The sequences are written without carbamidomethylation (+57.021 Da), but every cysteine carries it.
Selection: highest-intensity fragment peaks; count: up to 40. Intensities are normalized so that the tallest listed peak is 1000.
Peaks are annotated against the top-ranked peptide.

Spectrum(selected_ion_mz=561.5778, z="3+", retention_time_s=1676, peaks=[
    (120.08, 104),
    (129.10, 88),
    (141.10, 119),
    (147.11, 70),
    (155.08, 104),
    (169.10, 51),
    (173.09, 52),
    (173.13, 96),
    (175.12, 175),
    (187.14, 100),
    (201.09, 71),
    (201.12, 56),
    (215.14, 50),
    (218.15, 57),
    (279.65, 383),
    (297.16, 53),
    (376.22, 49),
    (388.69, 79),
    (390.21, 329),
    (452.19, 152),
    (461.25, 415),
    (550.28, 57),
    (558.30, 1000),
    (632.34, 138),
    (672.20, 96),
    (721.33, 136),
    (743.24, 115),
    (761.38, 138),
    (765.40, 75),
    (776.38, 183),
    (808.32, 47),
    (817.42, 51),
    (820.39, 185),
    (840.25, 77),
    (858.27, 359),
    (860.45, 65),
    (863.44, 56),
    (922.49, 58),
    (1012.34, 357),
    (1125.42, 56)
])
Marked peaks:
175.12 → y1
390.21 → y4
461.25 → y5
558.30 → y6
279.65 → y6++
672.20 → b6
743.24 → b7
858.27 → b8
1012.34 → b10
1125.42 → b11
840.25 → b8-H2O
141.10 → internal PA-CO
155.08 → internal PG
169.10 → internal PA
297.16 → internal PAGA
Top candidate: DSGDHCADPGIPAGASR
ID confidence: confident
Modified residues: only the fixed ones | Precursor mass error: +0.1 ppm | Matched intensity: 63% | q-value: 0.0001 | Taxon: Sparus aurata | Neutral mass: 1681.712 Da | Order taken from the database: D1-C6, P9-G10, G14-S16

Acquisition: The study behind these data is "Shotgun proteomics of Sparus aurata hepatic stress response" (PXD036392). Sample: Sparus aurata. Sample conditions: material: liver; trial: net handling; time: 45 days. Protease for the digest: trypsin. Measurements were performed with Q Exactive as the instrument.